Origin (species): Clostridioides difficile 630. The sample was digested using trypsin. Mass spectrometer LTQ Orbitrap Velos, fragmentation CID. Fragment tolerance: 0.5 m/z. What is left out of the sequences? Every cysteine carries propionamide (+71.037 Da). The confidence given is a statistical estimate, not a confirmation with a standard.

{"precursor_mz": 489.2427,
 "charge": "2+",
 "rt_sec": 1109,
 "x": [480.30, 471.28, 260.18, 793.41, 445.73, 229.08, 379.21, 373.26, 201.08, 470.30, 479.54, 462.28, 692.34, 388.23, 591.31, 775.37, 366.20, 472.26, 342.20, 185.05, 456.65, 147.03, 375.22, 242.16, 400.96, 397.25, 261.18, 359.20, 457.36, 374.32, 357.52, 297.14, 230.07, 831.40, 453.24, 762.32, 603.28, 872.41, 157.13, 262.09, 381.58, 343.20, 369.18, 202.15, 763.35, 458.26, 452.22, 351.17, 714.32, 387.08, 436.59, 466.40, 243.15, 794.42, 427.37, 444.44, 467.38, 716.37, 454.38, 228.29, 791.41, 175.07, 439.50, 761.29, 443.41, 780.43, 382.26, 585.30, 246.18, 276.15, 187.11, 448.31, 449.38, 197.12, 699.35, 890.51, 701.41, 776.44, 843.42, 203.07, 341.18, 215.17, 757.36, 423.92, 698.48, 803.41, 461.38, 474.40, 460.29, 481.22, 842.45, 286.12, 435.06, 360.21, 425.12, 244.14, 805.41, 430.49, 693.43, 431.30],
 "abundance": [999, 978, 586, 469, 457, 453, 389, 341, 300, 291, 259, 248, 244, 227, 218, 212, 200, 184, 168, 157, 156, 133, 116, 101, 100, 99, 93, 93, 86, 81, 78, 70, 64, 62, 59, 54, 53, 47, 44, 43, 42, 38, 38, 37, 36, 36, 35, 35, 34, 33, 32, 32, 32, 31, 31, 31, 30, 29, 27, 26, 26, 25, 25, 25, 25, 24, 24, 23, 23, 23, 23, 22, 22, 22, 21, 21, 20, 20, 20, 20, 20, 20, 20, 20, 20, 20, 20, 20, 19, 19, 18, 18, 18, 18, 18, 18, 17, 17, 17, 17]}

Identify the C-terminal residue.
The residue is lysine (K).

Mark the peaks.
147.03 y1, 157.13 a2, 185.05 b2, 262.09 y2, 359.20 a4, 369.18 b4-18, 375.22 y3, 388.23 y7-18^2, 397.25 y7^2, 445.73 y8^2, 470.30 b5-18, 480.30 p-18^2, 585.30 b6-18, 591.31 y5, 603.28 b6, 692.34 y6, 693.43 y6 13C, 716.37 b7, 775.37 y7-18, 793.41 y7, 794.42 y7 13C, 831.40 b8, 872.41 y8-18, 890.51 y8

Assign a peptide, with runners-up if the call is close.
SPTTTDIDK (0.99)

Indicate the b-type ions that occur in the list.
b2, b6, b7 and b8.

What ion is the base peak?
The signal at m/z 480.30 corresponds to p-18^2, namely the whole peptide after loss of water.

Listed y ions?
y1, y2, y3, y5, y6, y7 and y8.

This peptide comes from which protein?
inorganic diphosphatase (ppaC, Q18D73), residues 382 to 390.